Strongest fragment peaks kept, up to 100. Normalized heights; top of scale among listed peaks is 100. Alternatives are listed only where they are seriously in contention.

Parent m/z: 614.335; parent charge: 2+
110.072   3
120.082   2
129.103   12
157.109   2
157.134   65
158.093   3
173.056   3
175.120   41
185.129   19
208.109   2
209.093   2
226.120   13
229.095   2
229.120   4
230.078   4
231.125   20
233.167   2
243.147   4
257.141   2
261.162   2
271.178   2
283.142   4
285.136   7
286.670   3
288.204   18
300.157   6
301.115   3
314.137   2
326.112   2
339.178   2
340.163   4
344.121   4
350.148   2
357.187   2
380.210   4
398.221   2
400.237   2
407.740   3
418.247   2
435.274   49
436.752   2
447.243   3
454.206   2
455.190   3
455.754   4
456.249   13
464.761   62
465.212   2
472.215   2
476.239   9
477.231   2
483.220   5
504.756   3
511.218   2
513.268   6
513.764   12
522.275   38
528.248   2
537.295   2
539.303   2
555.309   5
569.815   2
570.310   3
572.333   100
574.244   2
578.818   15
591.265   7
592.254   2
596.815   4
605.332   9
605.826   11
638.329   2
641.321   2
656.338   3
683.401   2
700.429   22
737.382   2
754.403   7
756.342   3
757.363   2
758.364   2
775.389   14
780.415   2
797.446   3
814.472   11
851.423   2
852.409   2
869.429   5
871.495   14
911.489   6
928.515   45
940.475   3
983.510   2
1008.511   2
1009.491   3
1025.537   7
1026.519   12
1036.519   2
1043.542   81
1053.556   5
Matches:
* ALDGGNKHFLR [0.99]
Modifications: none
Chemical formula: C54H86N18O15
Explained intensity: 82%
Source protein: Melanocyte protein PMEL (PMEL, P40967)
Position in protein: 224-234
Species: Homo sapiens
What each peak is:
110.072 → imm H
120.082 → imm F
157.109 → y1-H2O
157.134 → a2
158.093 → y1-NH3
173.056 → int DG
175.120 → y1
185.129 → b2
229.095 → int GGN
229.120 → int LD
230.078 → int DGG
233.167 → int FL-CO
243.147 → int NK
257.141 → int HF-CO
261.162 → int FL
271.178 → y2-NH3
285.136 → int HF
288.204 → y2
300.157 → b3
344.121 → int DGGN
357.187 → int GGNK
398.221 → int HFL
407.740 → y6(2+)
418.247 → y3-NH3
435.274 → y3
456.249 → y8-NH3(2+)
464.761 → y8(2+)
511.218 → b6-NH3
513.268 → y9-H2O(2+)
513.764 → y9-NH3(2+)
522.275 → y9(2+)
528.248 → b6
555.309 → y4-NH3
569.815 → y10-H2O(2+)
570.310 → y10-NH3(2+)
572.333 → y4
578.818 → y10(2+)
605.332 → parent-H2O(2+)
605.826 → parent-NH3(2+)
638.329 → b7-H2O
656.338 → b7
683.401 → y5-NH3
700.429 → y5
775.389 → b8-H2O
797.446 → y6-NH3
814.472 → y6
871.495 → y7
911.489 → y8-NH3
928.515 → y8
940.475 → b9
1025.537 → y9-H2O
1026.519 → y9-NH3
1036.519 → b10-NH3
1043.542 → y9
1053.556 → b10

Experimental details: The sample is from Homo sapiens. The proteins had been digested by trypsin. Fragmentation method: HCD.